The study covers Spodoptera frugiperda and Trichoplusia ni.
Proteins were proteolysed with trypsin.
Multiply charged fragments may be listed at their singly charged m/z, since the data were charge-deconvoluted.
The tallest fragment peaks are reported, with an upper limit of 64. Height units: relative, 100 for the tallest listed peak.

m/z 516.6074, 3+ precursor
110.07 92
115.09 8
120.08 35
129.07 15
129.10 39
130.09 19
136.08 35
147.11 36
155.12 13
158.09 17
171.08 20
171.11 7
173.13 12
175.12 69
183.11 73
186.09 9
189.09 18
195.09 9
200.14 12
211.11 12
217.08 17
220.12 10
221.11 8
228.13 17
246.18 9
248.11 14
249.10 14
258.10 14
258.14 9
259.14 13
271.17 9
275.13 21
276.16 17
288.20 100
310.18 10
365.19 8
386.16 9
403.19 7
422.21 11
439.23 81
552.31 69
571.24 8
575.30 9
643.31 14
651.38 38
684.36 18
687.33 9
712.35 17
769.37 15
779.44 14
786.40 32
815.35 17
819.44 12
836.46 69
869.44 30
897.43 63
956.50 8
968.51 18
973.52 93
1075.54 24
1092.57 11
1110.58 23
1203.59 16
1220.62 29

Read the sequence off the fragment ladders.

The precursor at m/z 516.6074 with charge 3+ has a neutral mass of 1546.800 Da.

y ladder from the C-terminus, baseline water + proton = 19.018:
y1 175.12: +156.10 = R
y3 439.23: +264.11 = a gap (could be T + Y, in either order)
y4 552.31: +113.08 = L/I
y5 651.38: +99.07 = V
y6 779.44: +128.06 = Q
y7 836.46: +57.02 = G
y8 973.52: +137.06 = H
y9 1110.58: +137.06 = H
From the last y ion to the whole peptide (MH+): 437.23 = residues left unassigned

b series | from N-terminus | start H+ (1.007):
b 211.11: +210.10 = residues left unassigned
b 310.18: +99.07 = V
b 575.30: +265.12 = a gap (could be H + Q, in either order)
b 712.35: +137.05 = H
b 769.37: +57.02 = G
b 897.43: +128.06 = Q

Across the two ladders, b 310.18 to the complement of y 1110.58: 128.05 = Q

Reading, N- to C-terminus: [210.10]VQHHGQVL[264.11]R (unresolved stretches are given as masses). I and L are not distinguished.

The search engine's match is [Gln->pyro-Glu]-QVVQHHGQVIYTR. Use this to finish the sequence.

Gap 210.10 -> [Gln->pyro-Glu]-QV (210.100)
Gap 264.11 -> YT (264.111)
The whole peptide comes to 1546.800 Da, against 1546.800 measured.

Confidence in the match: 0.99
Peak identities:
Imm-H 110.07
Imm-Y 136.08
y1-NH3 158.09
y1 175.12
a2 183.11
int GQ 186.09
int HG 195.09
int VQ-CO 200.14
b2 211.11
y3 2+ 220.12
int VQ 228.13
y2-NH3 259.14
int HH 275.13
b3 310.18
int VQH 365.19
y3-NH3 422.21
y3 439.23
y4 552.31
b5 575.30
y5 651.38
a6 684.36
b6 712.35
b7 769.37
y6 779.44
y7-NH3 819.44
y7 836.46
a8 869.44
b8 897.43
y8-NH3 956.50
y8 973.52
b10-NH3 1092.57
y9 1110.58
y10-H2O 1220.62